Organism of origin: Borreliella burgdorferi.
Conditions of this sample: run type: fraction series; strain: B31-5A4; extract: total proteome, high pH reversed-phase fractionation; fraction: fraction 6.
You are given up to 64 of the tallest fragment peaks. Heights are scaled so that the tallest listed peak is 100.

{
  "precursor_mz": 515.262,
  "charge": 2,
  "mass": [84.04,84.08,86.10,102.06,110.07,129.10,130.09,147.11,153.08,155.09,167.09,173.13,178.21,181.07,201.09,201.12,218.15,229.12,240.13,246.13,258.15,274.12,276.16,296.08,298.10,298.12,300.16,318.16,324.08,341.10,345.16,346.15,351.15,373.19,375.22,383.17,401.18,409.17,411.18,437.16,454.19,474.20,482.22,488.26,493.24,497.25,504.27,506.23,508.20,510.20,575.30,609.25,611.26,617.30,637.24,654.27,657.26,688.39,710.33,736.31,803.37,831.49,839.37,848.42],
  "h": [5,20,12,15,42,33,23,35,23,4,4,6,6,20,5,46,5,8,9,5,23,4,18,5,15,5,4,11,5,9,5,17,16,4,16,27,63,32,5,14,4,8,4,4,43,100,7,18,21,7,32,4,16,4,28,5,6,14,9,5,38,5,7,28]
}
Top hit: unknown